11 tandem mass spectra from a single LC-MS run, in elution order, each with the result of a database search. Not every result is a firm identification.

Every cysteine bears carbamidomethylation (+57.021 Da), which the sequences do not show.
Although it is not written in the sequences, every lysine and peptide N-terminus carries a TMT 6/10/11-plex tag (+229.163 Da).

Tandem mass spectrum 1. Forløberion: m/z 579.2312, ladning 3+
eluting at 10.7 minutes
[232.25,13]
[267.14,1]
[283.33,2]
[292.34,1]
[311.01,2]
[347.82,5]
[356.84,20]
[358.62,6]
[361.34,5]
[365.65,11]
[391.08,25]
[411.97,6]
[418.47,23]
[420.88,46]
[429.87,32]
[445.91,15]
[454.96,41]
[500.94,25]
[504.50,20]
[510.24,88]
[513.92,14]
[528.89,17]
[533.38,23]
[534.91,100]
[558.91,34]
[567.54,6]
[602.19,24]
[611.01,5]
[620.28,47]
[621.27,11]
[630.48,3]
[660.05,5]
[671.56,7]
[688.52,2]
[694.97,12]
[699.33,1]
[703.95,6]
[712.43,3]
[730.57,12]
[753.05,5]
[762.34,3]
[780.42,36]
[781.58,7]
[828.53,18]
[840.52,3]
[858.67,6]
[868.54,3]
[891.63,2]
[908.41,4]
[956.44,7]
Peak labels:
232.25	y2
361.34	y3
418.47	y4
533.38	y5
620.28	y6
780.42	y7
391.08	y7(2+)
908.41	y8
454.96	y8(2+)
699.33	b4
828.53	b5
956.44	b6
558.91	b7(2+)
660.05	b9(2+)
688.52	b10(2+)
753.05	b11(2+)
445.91	y8-H2O(2+)
730.57	b5-H3PO4
858.67	b6-H3PO4
429.87	b6-H3PO4(2+)
611.01	b9-H3PO4(2+)
703.95	b11-H3PO4(2+)
621.27	y6 iso1
Assignment: QS[Phospho]SSEQCSDGEGR
Reliability: tentative, 55%
Next best: QSS[Phospho]SEQCSDGEGR, speculative, 35%; QSSS[Phospho]EQCSDGEGR, speculative, 10%
The peaks do not settle the modification site.

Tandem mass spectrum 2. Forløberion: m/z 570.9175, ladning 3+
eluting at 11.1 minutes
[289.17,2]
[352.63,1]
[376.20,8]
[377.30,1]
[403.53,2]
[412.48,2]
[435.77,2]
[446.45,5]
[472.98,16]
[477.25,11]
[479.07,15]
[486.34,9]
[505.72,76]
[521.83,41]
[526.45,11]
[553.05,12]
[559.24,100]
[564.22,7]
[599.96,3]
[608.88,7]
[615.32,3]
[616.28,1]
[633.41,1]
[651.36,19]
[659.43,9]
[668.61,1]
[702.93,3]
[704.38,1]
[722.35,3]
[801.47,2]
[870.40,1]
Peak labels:
289.17	y2
376.20	y3
477.25	y4
564.22	y5
651.36	y6
722.35	y7
801.47	b5
446.45	b7-H3PO4(2+)
486.34	b7-H2O(2+)
521.83	b8-H2O(2+)
608.88	b10-H2O(2+)
659.43	b11-H2O(2+)
702.93	b12-H2O(2+)
377.30	y3 iso1
Assignment: T[Phospho]DSTSSTASSTSNR
Reliability: tentative, 40%
Next best: TDS[Phospho]TSSTASSTSNR, speculative, 30%; TDSTS[Phospho]STASSTSNR, speculative, 15%; TDST[Phospho]SSTASSTSNR, speculative, 10%
The peaks do not settle the modification site.

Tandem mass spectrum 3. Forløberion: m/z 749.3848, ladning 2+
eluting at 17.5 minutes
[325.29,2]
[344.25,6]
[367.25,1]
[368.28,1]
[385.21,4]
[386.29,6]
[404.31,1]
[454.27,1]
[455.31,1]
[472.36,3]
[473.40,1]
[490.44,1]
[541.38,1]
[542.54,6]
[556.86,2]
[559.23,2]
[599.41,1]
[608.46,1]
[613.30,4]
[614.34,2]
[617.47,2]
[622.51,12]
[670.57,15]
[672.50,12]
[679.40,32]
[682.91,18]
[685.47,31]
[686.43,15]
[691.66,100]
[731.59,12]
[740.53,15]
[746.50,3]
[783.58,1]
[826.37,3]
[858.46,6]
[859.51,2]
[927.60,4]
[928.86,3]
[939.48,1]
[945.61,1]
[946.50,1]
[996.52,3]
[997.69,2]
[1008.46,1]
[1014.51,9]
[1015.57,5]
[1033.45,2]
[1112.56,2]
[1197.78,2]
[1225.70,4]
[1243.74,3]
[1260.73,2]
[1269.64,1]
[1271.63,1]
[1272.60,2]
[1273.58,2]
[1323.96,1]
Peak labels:
385.21	y3
472.36	y4
672.50	y6
858.46	y8
386.29	b1
826.37	b5
939.48	b6
927.60	y9-H3PO4
1014.51	y10-H3PO4
599.41	b4-H3PO4
679.40	b4-H2O
1015.57	b8-H3PO4
1225.70	b10-H3PO4
613.30	b10-H3PO4(2+)
740.53	precursor-H2O(2+)
859.51	y8 iso1
Assignment: RSS[Phospho]GELSSPLR
Reliability: tentative, 55%
Next best: RS[Phospho]SGELSSPLR, speculative, 25%; RSSGELSS[Phospho]PLR, speculative, 15%
The peaks do not settle the modification site.

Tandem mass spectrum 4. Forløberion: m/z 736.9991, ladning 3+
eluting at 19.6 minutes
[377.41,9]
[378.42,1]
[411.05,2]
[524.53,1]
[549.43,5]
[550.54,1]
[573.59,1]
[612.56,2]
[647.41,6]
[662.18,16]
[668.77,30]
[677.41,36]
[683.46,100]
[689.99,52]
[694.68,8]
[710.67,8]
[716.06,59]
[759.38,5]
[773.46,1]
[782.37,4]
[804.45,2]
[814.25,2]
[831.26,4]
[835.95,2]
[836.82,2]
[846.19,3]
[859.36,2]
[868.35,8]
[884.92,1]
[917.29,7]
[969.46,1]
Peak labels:
377.41	y3
549.43	y5
411.05	y7(2+)
831.26	b12(2+)
859.36	b13(2+)
782.37	b12-H3PO4(2+)
868.35	b14-H3PO4(2+)
378.42	y3 iso1
550.54	y5 iso1
Assignment: AM[Oxidation]LDQLM[Oxidation]GTS[Phospho]RDGDTTR
Reliability: fair, 70%
Next best: AM[Oxidation]LDQLM[Oxidation]GT[Phospho]SRDGDTTR, speculative, 20%
The peaks do not settle the modification site.

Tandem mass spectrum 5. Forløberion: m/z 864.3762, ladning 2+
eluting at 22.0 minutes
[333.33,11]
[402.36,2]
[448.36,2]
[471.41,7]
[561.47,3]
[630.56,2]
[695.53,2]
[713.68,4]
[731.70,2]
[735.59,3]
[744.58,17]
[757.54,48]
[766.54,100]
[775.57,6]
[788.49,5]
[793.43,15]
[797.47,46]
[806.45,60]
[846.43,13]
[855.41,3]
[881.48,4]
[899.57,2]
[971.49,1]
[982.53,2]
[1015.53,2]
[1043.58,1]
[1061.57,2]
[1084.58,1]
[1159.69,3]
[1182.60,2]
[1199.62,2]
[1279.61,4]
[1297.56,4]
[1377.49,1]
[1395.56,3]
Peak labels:
333.33	y3
448.36	y4
561.47	y5
1015.53	y9
1159.69	y11
402.36	b2
899.57	b7
1395.56	b11
630.56	y6-H3PO4
1084.58	y10-H2O
1061.57	y11-H3PO4
471.41	b3-H3PO4
881.48	b7-H2O
982.53	b8-H2O
1182.60	b10-H3PO4
1297.56	b11-H3PO4
855.41	precursor-H2O(2+)
Assignment: TAS[Phospho]GSSVTS[Phospho]LDGTR
Reliability: tentative, 40%
Next best: TAS[Phospho]GSSVT[Phospho]SLDGTR, speculative, 20%; TAS[Phospho]GSS[Phospho]VTSLDGTR, speculative, 10%; TAS[Phospho]GS[Phospho]SVTSLDGTR, speculative, 5%
The peaks do not settle the modification site.

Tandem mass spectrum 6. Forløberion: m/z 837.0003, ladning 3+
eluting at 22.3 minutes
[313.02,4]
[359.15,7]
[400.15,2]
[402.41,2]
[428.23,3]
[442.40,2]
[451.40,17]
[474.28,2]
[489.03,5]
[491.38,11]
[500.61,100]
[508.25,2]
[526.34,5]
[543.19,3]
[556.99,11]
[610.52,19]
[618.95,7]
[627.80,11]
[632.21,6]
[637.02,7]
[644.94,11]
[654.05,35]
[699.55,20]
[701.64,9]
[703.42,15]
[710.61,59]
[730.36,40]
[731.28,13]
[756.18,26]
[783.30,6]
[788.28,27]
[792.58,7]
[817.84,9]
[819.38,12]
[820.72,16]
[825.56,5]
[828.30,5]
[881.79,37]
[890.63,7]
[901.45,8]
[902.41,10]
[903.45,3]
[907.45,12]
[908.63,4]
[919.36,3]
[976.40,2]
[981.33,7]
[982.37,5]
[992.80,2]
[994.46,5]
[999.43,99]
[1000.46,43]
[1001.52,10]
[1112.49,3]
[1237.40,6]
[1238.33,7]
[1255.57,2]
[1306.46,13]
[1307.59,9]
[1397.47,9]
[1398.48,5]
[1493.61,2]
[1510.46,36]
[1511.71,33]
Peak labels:
359.15	y3
526.34	y4
730.36	y6
902.41	y8
999.43	y9
500.61	y9(2+)
1112.49	y10
556.99	y10(2+)
637.02	y11(2+)
402.41	b2
907.45	b7
994.46	b8
1237.40	b9
1397.47	b10
699.55	b10(2+)
1510.46	b11
756.18	b11(2+)
890.63	b14(2+)
428.23	y4-H3PO4
632.21	y6-H3PO4
703.42	y7-H3PO4
783.30	y7-H2O
901.45	y9-H3PO4
981.33	y9-H2O
451.40	y9-H3PO4(2+)
627.80	y11-H2O(2+)
881.79	b14-H2O(2+)
731.28	y6 iso1
903.45	y8 iso1
908.63	b7 iso1
1000.46	y9 iso1
1398.48	b10 iso1
Assignment: TASDTDSSY[Phospho]CIPTAGM[Oxidation]S[Phospho]PSR
Reliability: good, 90%
Modified residues: phosphorylation on Y9, oxidation on M16 and phosphorylation on S17
Calculated mass: 2507.9790 Da
Explained intensity: 63%
Stretches of unproven order: T1-A2, S3-S7, T13-A14, G15-M16, P18-R20

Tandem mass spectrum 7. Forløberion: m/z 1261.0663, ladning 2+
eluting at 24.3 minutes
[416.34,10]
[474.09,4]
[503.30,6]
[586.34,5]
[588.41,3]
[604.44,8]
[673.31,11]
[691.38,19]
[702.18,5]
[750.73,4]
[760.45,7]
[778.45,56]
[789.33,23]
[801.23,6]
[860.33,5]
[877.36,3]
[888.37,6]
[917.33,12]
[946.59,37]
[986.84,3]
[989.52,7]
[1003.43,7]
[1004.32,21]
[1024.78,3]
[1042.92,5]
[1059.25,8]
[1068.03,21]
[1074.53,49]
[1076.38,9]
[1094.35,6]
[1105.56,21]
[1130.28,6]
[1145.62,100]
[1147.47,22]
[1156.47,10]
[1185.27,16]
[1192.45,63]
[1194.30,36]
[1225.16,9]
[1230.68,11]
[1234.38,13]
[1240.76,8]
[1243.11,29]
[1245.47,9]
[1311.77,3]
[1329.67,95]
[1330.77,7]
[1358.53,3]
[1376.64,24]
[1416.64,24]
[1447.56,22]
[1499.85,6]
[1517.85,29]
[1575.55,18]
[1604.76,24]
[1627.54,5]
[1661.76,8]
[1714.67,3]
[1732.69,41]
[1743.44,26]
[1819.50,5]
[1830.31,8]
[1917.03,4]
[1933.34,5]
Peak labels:
474.09	y4
588.41	y5
702.18	y6
789.33	y7
860.33	y8
917.33	y9
1004.32	y10
1105.56	y11
1192.45	y12
1376.64	y14
1447.56	y15
1575.55	y17
1743.44	y19
416.34	b2
503.30	b3
604.44	b4
691.38	b5
778.45	b6
946.59	b8
1003.43	b9
1074.53	b10
1145.62	b11
1329.67	b13
1416.64	b14
1517.85	b15
1604.76	b16
1661.76	b17
1094.35	y12-H3PO4
1245.47	y13-H2O
1358.53	y14-H2O
586.34	b4-H2O
673.31	b5-H2O
760.45	b6-H2O
1240.76	b12-H2O
1311.77	b13-H2O
1499.85	b15-H2O
1917.03	b20-NH3
1230.68	a12
1732.69	y20-H3PO4 or b18
1330.77	b13 iso1
Assignment: SVSTSSPAGAAIASTSGASNNSSS[Phospho]N
Reliability: tentative, 50%
Next best: SVSTSSPAGAAIASTSGASNNSS[Phospho]SN, tentative, 40%; SVSTSSPAGAAIASTSGASNNS[Phospho]SSN, speculative, 5%
The peaks do not settle the modification site.

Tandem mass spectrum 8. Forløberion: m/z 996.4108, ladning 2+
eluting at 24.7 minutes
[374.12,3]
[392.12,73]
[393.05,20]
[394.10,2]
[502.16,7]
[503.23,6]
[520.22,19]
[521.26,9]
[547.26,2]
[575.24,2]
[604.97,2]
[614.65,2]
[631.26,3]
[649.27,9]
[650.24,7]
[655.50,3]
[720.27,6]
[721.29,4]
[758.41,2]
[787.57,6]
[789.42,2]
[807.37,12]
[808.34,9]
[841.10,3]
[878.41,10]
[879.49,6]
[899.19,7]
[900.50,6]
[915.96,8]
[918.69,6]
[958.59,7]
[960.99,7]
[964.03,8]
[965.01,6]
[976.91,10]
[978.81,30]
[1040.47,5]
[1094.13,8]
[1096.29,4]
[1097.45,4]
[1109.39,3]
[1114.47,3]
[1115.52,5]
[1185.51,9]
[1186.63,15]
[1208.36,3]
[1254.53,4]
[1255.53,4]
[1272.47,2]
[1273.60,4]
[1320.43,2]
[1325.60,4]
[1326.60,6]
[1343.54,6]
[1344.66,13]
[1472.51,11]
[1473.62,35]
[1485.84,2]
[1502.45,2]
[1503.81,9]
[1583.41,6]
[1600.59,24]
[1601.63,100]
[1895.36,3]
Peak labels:
392.12	y3
520.22	y4
649.27	y5
720.27	y6
807.37	y7
878.41	y8
1114.47	b7
1185.51	b8
1272.47	b9
1343.54	b10
1472.51	b11
1600.59	b12
374.12	y3-H2O
502.16	y4-H2O
631.26	y5-H2O
789.42	y7-H2O
575.24	b3-H3PO4
1097.45	b7-NH3
1254.53	b9-H2O
1255.53	b9-NH3
1325.60	b10-H2O
1326.60	b10-NH3
393.05	y3 iso1
521.26	y4 iso1
879.49	y8 iso1
Assignment: FES[Phospho]PESQASAEQPEM[Oxidation]
Reliability: firm, 98%
Modified residues: phosphorylation on S3 and oxidation on M15
Calculated mass: 1990.8070 Da
Explained intensity: 41%
Stretches of unproven order: F1-Q7, P13-M15

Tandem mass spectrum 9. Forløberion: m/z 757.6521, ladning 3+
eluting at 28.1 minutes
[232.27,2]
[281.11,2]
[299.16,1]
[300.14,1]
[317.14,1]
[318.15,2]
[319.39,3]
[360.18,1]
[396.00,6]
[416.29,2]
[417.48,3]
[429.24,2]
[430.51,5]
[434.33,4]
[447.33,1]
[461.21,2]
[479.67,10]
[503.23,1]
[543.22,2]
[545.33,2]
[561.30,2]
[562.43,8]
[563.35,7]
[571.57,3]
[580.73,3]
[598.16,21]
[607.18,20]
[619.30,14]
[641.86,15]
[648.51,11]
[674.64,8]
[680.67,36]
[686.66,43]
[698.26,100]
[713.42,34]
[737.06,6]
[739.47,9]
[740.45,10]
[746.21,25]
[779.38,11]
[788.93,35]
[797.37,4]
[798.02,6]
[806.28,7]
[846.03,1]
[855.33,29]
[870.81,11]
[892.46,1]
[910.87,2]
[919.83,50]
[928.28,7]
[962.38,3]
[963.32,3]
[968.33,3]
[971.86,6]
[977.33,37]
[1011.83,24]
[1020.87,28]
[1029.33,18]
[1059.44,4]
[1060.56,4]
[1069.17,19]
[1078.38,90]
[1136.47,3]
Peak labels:
232.27	y2
434.33	y4
779.38	y7
396.00	b5(2+)
479.67	b6(2+)
797.37	b12(2+)
919.83	b14(2+)
977.33	b15(2+)
1020.87	b16(2+)
962.38	y9-NH3
430.51	b6-H3PO4(2+)
562.43	b8-H3PO4(2+)
598.16	b9-H3PO4(2+)
698.26	b11-H3PO4(2+)
870.81	b14-H3PO4(2+)
928.28	b15-H3PO4(2+)
971.86	b16-H3PO4(2+)
1011.83	b16-H2O(2+) or b16-NH3(2+)
Assignment: DFAARS[Phospho]PS[Phospho]ASITDEDSNV
Reliability: tentative, 60%
Next best: DFAARS[Phospho]PSAS[Phospho]ITDEDSNV, speculative, 35%
The peaks do not settle the modification site.

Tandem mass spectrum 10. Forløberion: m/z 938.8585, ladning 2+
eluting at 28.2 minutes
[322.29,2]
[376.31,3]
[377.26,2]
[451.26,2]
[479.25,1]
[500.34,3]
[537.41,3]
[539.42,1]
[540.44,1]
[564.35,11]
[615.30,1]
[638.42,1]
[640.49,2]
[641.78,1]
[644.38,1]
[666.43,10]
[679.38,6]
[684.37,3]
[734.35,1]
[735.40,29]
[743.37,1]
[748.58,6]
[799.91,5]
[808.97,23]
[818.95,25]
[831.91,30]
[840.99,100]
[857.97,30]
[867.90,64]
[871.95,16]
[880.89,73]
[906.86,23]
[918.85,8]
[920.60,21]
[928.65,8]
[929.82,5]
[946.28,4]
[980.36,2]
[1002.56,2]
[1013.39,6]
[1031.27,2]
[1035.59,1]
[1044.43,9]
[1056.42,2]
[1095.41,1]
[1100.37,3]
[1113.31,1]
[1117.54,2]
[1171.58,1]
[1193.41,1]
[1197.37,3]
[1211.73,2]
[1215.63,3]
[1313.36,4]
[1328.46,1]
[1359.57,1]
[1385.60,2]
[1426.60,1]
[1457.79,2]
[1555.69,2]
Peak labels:
322.29	y2
451.26	y3
564.35	y4
679.38	y5
1044.43	y8
377.26	b1
537.41	b2
666.43	b3
1313.36	b8
1426.60	b9
1555.69	b10
748.58	y6-H3PO4
735.40	b4-H3PO4
1013.39	b6-H2O
1100.37	b7-H3PO4
1215.63	b8-H3PO4
638.42	a3
Assignment: FCES[Phospho]PTS[Phospho]DLEM[Oxidation]R
Reliability: good, 90%
Next best: FCES[Phospho]PT[Phospho]SDLEM[Oxidation]R, speculative, 10%
The peaks do not settle the modification site.
Modified residues: phosphorylation on S4, phosphorylation on S7 and oxidation on M11
Calculated mass: 1875.7024 Da
Explained intensity: 18%
Stretches of unproven order: P5-S7, M11-R12

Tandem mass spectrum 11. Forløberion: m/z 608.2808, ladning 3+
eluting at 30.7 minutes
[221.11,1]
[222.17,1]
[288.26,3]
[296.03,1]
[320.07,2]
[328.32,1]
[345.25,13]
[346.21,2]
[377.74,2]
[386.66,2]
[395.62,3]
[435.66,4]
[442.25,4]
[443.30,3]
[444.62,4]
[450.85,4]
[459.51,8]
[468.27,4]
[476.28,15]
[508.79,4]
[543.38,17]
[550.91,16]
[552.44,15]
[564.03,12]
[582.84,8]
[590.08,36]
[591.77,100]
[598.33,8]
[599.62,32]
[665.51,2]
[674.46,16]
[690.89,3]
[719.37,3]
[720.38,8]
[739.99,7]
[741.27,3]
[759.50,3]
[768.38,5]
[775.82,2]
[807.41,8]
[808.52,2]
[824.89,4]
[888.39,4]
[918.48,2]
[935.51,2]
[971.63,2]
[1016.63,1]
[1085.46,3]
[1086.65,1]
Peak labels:
288.26	y2
345.25	y3
476.28	y4
720.38	y6
807.41	y7
935.51	y8
468.27	y8(2+)
888.39	b6
508.79	b7(2+)
552.44	b8(2+)
674.46	b10(2+)
739.99	b11(2+)
768.38	b12(2+)
824.89	b13(2+)
741.27	b5-H2O
918.48	b7-H3PO4
1085.46	b8-H2O
599.62	b9-H2O(2+)
690.89	b11-H3PO4(2+)
719.37	b12-H3PO4(2+)
775.82	b13-H3PO4(2+)
459.51	y8-H2O(2+) or b7-H3PO4(2+)
543.38	b8-H2O(2+) or a3
808.52	y7 iso1
1086.65	b8-H2O iso1
Assignment: SS[Phospho]SSTEQSLMMGLR
Reliability: speculative, 35%
Next best: SSS[Phospho]STEQSLMMGLR, speculative, 30%; SSSS[Phospho]TEQSLMMGLR, speculative, 20%; S[Phospho]SSSTEQSLMMGLR, speculative, 15%
The peaks do not settle the modification site.

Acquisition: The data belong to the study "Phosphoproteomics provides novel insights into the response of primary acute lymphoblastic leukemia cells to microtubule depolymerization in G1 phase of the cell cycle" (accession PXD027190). The sample material stems from Homo sapiens. The study asks which protein expression and phosphorylation changes follow microtubule depolymerization by vincristine in G1-phase primary acute lymphoblastic leukemia cells. Elutriated G1 cells were treated with vehicle or vincristine for 12 h, with or without palbociclib pretreatment to block death induction, in biological triplicate and measured by TMT-multiplexed phosphoproteomics and total proteomics. Sample conditions: strain: ALL-5 primary acute lymphoblastic leukemia cells; material: cells (G1 phase, elutriated); health: acute lymphoblastic leukemia; medium: Iscove's Modified Dulbecco's Medium with supplements; extract: phosphopeptide enriched (TiO2 and Fe-NTA). Protein cleavage by trypsin. Spectra were acquired on Orbitrap Fusion Lumos. Fragments were measured at unit resolution, so match them within 0.5 m/z.